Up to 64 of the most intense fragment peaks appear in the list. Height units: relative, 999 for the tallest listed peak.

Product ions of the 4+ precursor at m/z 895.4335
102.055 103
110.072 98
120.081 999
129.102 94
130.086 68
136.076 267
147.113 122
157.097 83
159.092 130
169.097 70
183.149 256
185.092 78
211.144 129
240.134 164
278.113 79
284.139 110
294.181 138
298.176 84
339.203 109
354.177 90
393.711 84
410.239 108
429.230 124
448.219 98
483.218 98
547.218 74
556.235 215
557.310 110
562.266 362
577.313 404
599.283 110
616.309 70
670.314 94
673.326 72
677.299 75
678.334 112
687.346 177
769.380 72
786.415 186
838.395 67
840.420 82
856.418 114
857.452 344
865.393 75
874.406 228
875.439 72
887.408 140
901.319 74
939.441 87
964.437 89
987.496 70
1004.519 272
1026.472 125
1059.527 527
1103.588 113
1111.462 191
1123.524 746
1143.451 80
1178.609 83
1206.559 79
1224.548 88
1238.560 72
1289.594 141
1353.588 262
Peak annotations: 102.055 -> E immonium, 110.072 -> H immonium, 120.081 -> F immonium, 129.102 -> y1-H2O, 130.086 -> y1-NH3, 136.076 -> Y immonium, 147.113 -> y1, 157.097 -> int(PS-CO), 159.092 -> W immonium, 169.097 -> int(PA), 183.149 -> int(PI-CO), 185.092 -> int(PS), 211.144 -> int(PI), 240.134 -> int(PAA), 278.113 -> int(YN), 284.139 -> int(PW), 294.181 -> y2, 298.176 -> int(PIS), 339.203 -> int(PAAV), 354.177 -> int(NPAA), 410.239 -> int(PAAVA), 448.219 -> b4, 547.218 -> int(PSTNM[Oxidation]), 557.310 -> int(PAAVAF), 562.266 -> y9++, 577.313 -> y4, 599.283 -> b6-NH3, 616.309 -> b6, 670.314 -> b7-NH3, 678.334 -> int(PISGWH), 687.346 -> b7, 786.415 -> b8, 838.395 -> y6, 840.420 -> b9-NH3, 857.452 -> b9, 875.439 -> y7-CH4SO, 939.441 -> y7, 987.496 -> b10-NH3, 1004.519 -> b10, 1026.472 -> y8, 1059.527 -> y9-CH4SO, 1103.588 -> b11, 1123.524 -> y9, 1206.559 -> y21-CH4SO++, 1238.560 -> y21++
Proposed peptide: IGYNPAAVAFVPISGWHGDNM[Oxidation]LEPSTNM[Oxidation]PWFK, probability 0.90
Modifications: oxidation on M21 and oxidation on M28
Formula: C165H236N40O46S2
Explained intensity: 77%
Source protein: Elongation factor 1-alpha 1 (eEF1alpha1, P08736)
Neutral mass: 3577.705 Da

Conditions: The sample was taken from Drosophila melanogaster. Peptides were produced with trypsin as the protease. Acquisition: HCD on Q Exactive.